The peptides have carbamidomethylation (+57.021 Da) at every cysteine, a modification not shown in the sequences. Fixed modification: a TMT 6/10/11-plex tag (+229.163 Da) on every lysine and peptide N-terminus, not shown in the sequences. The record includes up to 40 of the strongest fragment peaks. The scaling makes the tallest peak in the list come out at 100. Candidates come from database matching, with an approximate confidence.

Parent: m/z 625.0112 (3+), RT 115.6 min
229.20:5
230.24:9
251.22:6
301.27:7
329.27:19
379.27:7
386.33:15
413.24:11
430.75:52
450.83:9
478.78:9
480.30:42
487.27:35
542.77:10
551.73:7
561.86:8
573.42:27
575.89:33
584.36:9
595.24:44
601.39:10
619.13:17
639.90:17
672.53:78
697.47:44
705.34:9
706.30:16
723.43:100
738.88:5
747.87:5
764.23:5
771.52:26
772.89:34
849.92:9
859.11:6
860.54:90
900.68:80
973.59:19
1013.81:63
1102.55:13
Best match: VPFVVELHQDTFGR
Match probability: 99%
Formula: C84[13C]4H134N21[15N]O23
Precursor error: +1.1 ppm
Bond coverage: 11 of 13
Protein: E3 ubiquitin-protein ligase HERC2 (PAPYR_6903, A0ABQ8UH86)
Location: 191-204
Order not fixed by the main ion series: P2-F3, F12-G13
Explained peaks: 379.27 is y3; 480.30 is y4; 595.24 is y5; 723.43 is y6; 860.54 is y7; 430.75 is y7++; 973.59 is y8; 487.27 is y8++; 1102.55 is y9; 551.73 is y9++; 601.39 is y10++; 772.89 is y13++; 329.27 is b1; 573.42 is b3; 672.53 is b4; 771.52 is b5; 386.33 is b5++; 900.68 is b6; 450.83 is b6++; 1013.81 is b7; 575.89 is b8++; 639.90 is b9++; 697.47 is b10++; 747.87 is b11++; 849.92 is b13++; 705.34 is y6-H2O; 706.30 is y6-NH3; 542.77 is y9-H2O++; 738.88 is b11-H2O++; 301.27 is a1; 619.13 is precursor-H2O+++

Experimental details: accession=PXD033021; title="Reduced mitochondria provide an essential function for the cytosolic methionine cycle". The sample analysed here came from Paratrimastix pyriformis. Sample conditions: material: cells; tmt channels: differential centrifugation subcellular fractions (LOPIT). Proteolysis: trypsin. Fragmentation was carried out by CID, with Orbitrap Fusion as the instrument. Low-resolution MS/MS; allow 0.5 m/z on fragment masses.